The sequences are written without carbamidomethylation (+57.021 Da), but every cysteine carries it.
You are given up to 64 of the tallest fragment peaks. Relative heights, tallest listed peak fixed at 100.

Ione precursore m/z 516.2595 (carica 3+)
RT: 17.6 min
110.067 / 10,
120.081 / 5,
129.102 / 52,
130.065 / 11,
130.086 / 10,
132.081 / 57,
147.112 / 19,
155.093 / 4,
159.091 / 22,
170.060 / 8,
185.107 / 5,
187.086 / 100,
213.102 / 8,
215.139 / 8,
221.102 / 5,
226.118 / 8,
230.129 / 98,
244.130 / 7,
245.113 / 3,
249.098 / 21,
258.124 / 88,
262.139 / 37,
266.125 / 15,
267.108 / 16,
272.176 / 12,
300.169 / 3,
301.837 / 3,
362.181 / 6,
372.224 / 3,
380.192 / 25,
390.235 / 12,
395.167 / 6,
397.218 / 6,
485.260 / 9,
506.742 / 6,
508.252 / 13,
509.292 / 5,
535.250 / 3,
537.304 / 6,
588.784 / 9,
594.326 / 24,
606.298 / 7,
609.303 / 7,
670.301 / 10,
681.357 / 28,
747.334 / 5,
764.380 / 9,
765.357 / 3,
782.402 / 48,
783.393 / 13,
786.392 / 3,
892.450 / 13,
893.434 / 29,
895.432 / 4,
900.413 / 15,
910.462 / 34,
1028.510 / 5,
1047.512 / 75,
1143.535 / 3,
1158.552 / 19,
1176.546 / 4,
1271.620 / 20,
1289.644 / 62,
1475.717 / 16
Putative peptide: AWLEHQTSGFKDK (99%)
Modified residues: none
Chemical formula: C70H103N19O21
Precursor error: -0.6 ppm
Share of listed intensity explained: 73%
Backbone bonds with an ion: 12 of 12
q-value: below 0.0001
Protein: Alpha-1,4 glucan phosphorylase (SMACR_09126, A0A8S8ZGG3)
Residues: 65-77
Organism: Sordaria macrospora
Residues the ladder does not order: none
Assigned peaks: 147.112 (y1), 262.139 (y2), 390.235 (y3), 537.304 (y4), 594.326 (y5), 681.357 (y6), 782.402 (y7), 910.462 (y8), 1047.512 (y9), 1176.546 (y10), 588.784 (y10²⁺), 1289.644 (y11), 1475.717 (y12), 258.124 (b2), 765.357 (b6), 129.102 (y1-H2O), 130.086 (y1-NH3), 244.130 (y2-H2O), 245.113 (y2-NH3), 372.224 (y3-H2O), 764.380 (y7-H2O), 892.450 (y8-H2O), 893.434 (y8-NH3), 1158.552 (y10-H2O), 1271.620 (y11-H2O), 230.129 (a2), 249.098 (int EH-H2O), 266.125 (int HQ), 267.108 (int EH), 272.176 (int WL-CO), 300.169 (int WL), 362.181 (int LEH-H2O), 380.192 (int LEH), 395.167 (int EHQ), 508.252 (int LEHQ), 120.081 (imm. F), 159.091 (imm. W)

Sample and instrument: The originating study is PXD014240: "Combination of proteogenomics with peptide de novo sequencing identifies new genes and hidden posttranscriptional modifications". The sample analysed here came from Sordaria macrospora. Experimental condition: strain: R19027 (wild type); genotype: wild type; genome: PRJNA391581; material: mycelium; time: 7 days; medium: BMM liquid medium; method: trypsin digestion, pH 8. The proteins were cleaved with trypsin.